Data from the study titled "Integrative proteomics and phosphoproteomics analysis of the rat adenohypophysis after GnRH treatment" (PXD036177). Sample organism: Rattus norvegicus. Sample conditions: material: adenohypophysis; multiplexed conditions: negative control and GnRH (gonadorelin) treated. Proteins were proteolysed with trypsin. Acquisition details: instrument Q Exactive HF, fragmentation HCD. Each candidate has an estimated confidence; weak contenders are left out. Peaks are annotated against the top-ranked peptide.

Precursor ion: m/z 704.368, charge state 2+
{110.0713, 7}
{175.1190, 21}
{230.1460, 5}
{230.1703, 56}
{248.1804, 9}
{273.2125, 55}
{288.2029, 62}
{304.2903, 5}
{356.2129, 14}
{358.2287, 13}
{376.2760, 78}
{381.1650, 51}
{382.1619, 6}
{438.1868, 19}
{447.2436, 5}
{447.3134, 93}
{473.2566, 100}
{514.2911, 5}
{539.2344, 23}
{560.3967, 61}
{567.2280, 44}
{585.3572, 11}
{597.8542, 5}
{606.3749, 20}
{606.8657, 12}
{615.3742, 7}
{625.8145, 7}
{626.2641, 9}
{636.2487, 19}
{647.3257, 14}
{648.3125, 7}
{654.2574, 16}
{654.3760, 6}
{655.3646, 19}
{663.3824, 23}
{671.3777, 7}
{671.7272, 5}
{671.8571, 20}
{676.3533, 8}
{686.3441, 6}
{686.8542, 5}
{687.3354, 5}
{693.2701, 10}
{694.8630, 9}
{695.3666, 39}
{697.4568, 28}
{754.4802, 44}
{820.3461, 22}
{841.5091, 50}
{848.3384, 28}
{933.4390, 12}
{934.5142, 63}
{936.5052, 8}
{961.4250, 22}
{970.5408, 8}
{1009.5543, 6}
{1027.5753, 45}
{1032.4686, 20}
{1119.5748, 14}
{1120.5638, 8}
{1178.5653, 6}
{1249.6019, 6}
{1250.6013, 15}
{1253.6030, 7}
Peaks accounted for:
y_1 +K(+229.16): 376.2760
y_2 +A: 447.3134
y_3 +L: 560.3967
y_4 +H: 697.4568
y_5 +G: 754.4802
y_6 +S: 841.5091
y_8 +GE: 1027.5753
y_8^2+: 514.2911
b_1 +(+229.16)-C(+47.98): 381.1650
b_2 +G: 438.1868
b_3 +E: 567.2280
b_4 +S: 654.2574
b_6 +GH: 848.3384
b_7 +L: 961.4250
b_8 +A: 1032.4686
y_8-18: 1009.5543
b_4-18: 636.2487
b_5-18: 693.2701
a_3: 539.2344
a_4: 626.2641
a_6: 820.3461
p-18^2+: 695.3666
H immonium: 110.0713
whole tag: 230.1703
ID: (+229.16)-C(+47.98)GESGHLAK(+229.16) (probable)
Modifications: a TMT 6/10/11-plex tag on the N-terminus, trioxidation on C1 and a TMT 6/10/11-plex tag on K9 | Explained intensity: 56% | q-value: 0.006 | Precursor neutral mass: 1406.721 Da | Residues the ladder does not order: none